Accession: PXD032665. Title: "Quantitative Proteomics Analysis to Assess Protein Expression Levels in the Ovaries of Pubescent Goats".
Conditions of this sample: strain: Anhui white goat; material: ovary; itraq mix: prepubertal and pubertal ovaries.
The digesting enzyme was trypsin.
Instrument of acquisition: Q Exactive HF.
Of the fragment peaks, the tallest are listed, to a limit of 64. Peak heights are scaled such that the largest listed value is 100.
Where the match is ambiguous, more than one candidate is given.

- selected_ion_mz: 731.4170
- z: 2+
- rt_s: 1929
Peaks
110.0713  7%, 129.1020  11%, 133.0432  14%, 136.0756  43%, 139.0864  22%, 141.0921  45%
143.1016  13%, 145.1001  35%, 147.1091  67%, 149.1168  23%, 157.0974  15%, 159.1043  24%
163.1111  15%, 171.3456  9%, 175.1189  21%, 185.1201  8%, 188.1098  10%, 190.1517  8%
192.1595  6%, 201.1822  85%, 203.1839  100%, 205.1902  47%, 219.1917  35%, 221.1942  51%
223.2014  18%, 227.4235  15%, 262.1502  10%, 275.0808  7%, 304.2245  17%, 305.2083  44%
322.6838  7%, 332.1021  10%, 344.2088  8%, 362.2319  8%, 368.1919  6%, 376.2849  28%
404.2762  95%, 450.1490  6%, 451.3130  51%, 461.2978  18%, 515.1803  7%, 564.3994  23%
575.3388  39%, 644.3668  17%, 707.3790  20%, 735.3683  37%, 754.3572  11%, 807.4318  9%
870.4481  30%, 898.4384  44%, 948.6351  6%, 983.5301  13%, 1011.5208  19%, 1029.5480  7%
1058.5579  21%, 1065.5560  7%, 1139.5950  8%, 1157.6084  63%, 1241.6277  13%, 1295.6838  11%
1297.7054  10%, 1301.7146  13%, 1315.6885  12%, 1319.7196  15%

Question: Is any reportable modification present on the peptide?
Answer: Reportable modification: yes; an iTRAQ 8-plex tag on the N-terminus, carbamidomethylation on C4 and an iTRAQ 8-plex tag on K7.

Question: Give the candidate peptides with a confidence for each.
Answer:
* [+304.2054]-VGNC[+57.0215]YLK[+304.2054] - 98%

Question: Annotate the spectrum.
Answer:
m/z 451.3130: y1
m/z 564.3994: y2
m/z 1058.5579: y6
m/z 404.2762: b1
m/z 461.2978: b2
m/z 575.3388: b3
m/z 735.3683: b4
m/z 898.4384: b5
m/z 1011.5208: b6
m/z 376.2849: a1
m/z 707.3790: a4
m/z 133.0432: C(cam) immonium
m/z 136.0756: Y immonium
m/z 305.2083: cleaved tag

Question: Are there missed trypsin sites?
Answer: Zero.